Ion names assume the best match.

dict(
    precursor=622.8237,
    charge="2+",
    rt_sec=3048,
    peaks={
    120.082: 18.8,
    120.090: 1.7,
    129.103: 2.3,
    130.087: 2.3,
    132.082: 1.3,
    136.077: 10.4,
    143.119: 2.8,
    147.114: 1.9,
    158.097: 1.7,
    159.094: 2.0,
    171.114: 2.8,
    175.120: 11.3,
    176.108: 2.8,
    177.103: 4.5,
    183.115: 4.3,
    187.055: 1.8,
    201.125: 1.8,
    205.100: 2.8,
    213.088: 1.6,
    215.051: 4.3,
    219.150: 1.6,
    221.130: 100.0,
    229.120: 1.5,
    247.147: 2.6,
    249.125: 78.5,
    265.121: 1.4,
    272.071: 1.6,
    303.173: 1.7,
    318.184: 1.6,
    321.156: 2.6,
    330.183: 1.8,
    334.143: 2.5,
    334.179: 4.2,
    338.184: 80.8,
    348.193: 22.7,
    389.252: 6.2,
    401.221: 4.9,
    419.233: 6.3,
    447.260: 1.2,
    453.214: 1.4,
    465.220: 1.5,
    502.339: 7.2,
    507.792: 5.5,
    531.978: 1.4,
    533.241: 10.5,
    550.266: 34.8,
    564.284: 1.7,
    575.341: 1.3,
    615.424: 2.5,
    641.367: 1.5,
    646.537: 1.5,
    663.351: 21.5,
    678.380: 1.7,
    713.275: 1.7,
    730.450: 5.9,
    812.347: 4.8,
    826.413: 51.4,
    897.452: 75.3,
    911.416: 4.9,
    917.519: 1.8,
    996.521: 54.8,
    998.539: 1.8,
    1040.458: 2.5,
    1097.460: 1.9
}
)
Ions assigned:
y1 +R: 175.120
y2 +Y: 338.184
y3 +D: 453.214
y4 +P: 550.266
y5 +L: 663.351
y6 +Y: 826.413
y7 +A: 897.452
y8 +V: 996.521
b2 +TF: 249.125
b3 +V: 348.193
b4 +A: 419.233
y2-NH3: 321.156
y4-NH3: 533.241
b3-H2O: 330.183
b4-H2O: 401.221
b5-H2O: 564.284
a2: 221.130
internal-VA-CO: 143.119
internal-VA: 171.114
internal-PD: 213.088
internal-FV-CO: 219.150
internal-FV: 247.147
internal-FVA: 318.184
internal-VAY: 334.179
internal-VAYL: 447.260
F immonium: 120.082
Y immonium: 136.077
Peptide: TFVAYLPDYR 99%
Elemental formula: C60H85N13O16 | Precursor mass error: +7.3 ppm | Bond coverage: 8 of 9 | Source protein: NADH dehydrogenase [ubiquinone] 1 beta subcomplex subunit 11, mitochondrial (NDUFB11, Q9NX14) | Protein positions: 104-113 | Taxon: Homo sapiens

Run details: Derived from Homo sapiens. Fragmentation: HCD.